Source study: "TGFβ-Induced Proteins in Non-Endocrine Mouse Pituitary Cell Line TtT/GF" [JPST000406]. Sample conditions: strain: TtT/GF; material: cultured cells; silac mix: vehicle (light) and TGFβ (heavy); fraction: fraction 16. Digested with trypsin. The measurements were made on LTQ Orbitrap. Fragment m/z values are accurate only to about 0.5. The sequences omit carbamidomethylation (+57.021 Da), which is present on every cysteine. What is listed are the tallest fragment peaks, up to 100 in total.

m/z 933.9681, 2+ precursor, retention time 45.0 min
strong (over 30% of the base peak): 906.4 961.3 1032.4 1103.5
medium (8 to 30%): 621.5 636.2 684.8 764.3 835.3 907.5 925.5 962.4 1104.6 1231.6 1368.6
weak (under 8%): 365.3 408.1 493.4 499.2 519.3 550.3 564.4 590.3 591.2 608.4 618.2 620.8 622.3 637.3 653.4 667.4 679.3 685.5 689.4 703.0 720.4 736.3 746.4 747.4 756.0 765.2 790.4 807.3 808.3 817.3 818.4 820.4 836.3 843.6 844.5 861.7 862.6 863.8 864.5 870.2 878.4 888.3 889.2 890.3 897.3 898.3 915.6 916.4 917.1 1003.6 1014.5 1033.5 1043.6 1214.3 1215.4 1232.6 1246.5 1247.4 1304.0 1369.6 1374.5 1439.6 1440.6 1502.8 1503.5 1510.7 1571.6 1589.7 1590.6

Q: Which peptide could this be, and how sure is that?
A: GAVEAAHQAAPGWGAQSPR[+6.0201]
Estimated probability: 99%

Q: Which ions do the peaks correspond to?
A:
- y9, 961.3
- b10, 906.4
- y11, 1103.5
- y10, 1032.4
- y9 isotope, 962.4
- y12, 1231.6
- b9, 835.3
- b10 isotope, 907.5
- b8, 764.3
- b7, 636.2
- y13, 1368.6
- y13 2+, 684.8
- y11 isotope, 1104.6
- y10 isotope, 1033.5
- y7, 807.3
- b13, 1246.5
- y12 isotope, 1232.6
- y13 isotope, 1369.6
- b10-H2O, 888.3
- b13 isotope, 1247.4
- y15 2+, 756.0
- b8 isotope, 765.2
- b17, 1589.7
- y14, 1439.6
- b7-H2O, 618.2
- b15, 1374.5
- b9-NH3, 818.4
- b9 isotope, 836.3
- b16, 1502.8
- b8-NH3, 747.4
- a7, 608.4
- b9-H2O, 817.3
- b8-H2O, 746.4
- y14 isotope, 1440.6
- b7 isotope, 637.3
- b17 isotope, 1590.6
- y7 isotope, 808.3

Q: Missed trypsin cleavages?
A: None.

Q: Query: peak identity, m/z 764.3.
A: The peak at m/z 764.3 is the ion b8, which here means the first 8 residues (GAVEAAHQ), charge 1+.

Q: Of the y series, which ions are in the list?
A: y7, y9, y10, y11, y12, y13, y14 and y15.